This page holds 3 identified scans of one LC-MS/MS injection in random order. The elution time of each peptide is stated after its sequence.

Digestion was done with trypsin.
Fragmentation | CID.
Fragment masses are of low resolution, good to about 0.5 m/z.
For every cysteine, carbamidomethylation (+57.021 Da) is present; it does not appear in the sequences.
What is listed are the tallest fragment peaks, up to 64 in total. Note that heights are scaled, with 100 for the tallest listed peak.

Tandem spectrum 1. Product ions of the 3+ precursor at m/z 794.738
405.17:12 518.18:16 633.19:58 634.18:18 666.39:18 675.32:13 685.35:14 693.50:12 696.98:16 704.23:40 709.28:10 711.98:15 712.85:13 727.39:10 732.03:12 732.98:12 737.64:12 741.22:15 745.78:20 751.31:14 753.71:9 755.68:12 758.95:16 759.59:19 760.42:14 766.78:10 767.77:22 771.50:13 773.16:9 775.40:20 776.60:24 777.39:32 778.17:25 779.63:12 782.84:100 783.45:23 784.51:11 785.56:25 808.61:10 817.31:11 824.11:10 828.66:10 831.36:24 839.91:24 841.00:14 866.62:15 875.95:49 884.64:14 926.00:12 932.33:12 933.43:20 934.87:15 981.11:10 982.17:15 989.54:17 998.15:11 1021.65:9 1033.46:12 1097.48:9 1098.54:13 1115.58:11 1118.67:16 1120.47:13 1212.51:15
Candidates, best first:
* TTALNLLSSTIFSTDLADLDDR - confident, 99%
Matched peaks: y3 = 405.17; y4 = 518.18; y5 = 633.19; y6 = 704.23; y7 = 817.31; y8 = 932.33; y9 = 1033.46; y10 = 1120.47; y13²⁺ = 741.22; y15²⁺ = 828.66; b7 = 727.39; b11 = 1115.58; b13²⁺ = 675.32; b15²⁺ = 783.45; b16²⁺ = 839.91; b7-H2O = 709.28; b17²⁺ or y16-H2O²⁺ = 875.95; b19²⁺ or y18-H2O²⁺ = 989.54
RT: 96.0 min

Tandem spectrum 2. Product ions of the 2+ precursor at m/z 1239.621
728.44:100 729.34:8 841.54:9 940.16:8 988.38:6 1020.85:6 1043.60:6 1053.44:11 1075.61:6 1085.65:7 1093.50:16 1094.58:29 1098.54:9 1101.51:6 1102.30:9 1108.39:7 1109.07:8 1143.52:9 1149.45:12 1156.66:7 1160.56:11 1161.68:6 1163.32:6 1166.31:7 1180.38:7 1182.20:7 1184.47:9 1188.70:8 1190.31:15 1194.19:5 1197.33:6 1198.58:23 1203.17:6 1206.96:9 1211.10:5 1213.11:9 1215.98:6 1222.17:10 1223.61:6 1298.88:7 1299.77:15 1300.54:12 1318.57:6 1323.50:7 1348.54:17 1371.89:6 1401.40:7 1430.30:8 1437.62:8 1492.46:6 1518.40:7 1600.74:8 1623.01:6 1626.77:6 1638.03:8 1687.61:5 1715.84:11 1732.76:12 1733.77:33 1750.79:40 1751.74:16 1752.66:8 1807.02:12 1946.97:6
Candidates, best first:
* SILSQSFDYNYGDFIPVLRPF - confident, 99%
Matched peaks: y6 = 728.44; y7 = 841.54; y10 = 1160.56; y12 = 1437.62; y13 = 1600.74; y14 = 1715.84; b11 = 1318.57; b15 = 1750.79; b17 = 1946.97; y9-H2O = 1085.65; y10-NH3 = 1143.52; b15-H2O = 1732.76; b15-NH3 = 1733.77; y6 13C = 729.34; y10 13C = 1161.68; b15 13C = 1751.74
RT: 99.0 min

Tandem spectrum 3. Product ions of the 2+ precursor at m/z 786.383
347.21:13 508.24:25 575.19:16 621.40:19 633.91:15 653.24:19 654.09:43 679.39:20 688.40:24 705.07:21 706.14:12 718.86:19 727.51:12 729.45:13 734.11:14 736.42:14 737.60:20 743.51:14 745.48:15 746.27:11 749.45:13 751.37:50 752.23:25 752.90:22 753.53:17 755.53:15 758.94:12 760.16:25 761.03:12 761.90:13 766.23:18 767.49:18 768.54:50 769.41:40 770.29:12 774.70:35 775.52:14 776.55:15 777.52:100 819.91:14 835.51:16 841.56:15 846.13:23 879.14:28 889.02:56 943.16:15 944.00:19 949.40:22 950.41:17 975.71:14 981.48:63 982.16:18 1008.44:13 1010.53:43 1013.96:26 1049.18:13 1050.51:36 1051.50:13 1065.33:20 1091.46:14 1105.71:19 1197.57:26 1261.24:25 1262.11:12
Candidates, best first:
* SGTEFTNFLEVAEK - confident, 99%
Matched peaks: y3 = 347.21; y5 = 575.19; y6 = 688.40; y7 = 835.51; y8 = 949.40; y9 = 1050.51; y10 = 1197.57; parent-H2O²⁺ = 777.52; y8 13C = 950.41; y9 13C = 1051.50
RT: 68.4 min